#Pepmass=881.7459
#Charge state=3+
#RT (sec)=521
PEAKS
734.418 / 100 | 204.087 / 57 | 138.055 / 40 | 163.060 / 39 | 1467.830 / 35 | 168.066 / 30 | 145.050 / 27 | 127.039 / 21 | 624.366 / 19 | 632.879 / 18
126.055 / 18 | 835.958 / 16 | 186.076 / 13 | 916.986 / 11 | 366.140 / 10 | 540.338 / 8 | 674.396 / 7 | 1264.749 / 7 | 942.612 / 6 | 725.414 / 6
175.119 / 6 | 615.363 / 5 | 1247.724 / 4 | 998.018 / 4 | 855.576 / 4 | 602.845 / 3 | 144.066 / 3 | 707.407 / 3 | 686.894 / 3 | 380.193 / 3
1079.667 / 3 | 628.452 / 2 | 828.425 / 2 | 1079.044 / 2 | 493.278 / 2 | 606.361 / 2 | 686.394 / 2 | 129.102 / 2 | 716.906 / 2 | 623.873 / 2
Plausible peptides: {"AN[Glycan:HexNAc2Hex6]HSGAVVLLKR": 0.90}
Mods: an N-glycan of composition HexNAc2Hex6 on N2
Elemental formula: C107H183N21O55
Mass error: -0.4 ppm
Explained intensity: 68%
From protein: Integrin alpha-6 (ITGA6, P23229)
Observed mass: 2642.216 Da
Residues the ladder does not order: A1-N2, G5-V7, V8-K11
Assigned peaks:
138.055,ox HexNAc fragment
144.066,ox HexNAc fragment
168.066,ox HexNAc-2H2O
175.119,y(1)
186.076,ox HexNAc-H2O
204.087,ox HexNAc
366.140,ox HexHexNAc
540.338,y(10)++
628.452,y(5)
632.879,Y0++
734.418,Y1++
835.958,Y2++
855.576,y(8)
916.986,Y3++
942.612,y(9)
998.018,Y4++
1079.044,Y5++
1079.667,y(10)
1264.749,Y0
1467.830,Y1

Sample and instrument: The sample under study is from Homo sapiens. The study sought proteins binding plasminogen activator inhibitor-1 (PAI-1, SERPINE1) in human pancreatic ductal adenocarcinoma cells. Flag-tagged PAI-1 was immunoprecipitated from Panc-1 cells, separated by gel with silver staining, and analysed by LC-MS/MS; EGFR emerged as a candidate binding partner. Experimental condition: strain: Panc-1; material: pancreatic ductal adenocarcinoma cells; treatment: pull-down with bait Flag-PAI-1; extract: anti-Flag immunoprecipitate. Digest: trypsin. Fragmentation was carried out by HCD, with Q Exactive Plus as the instrument.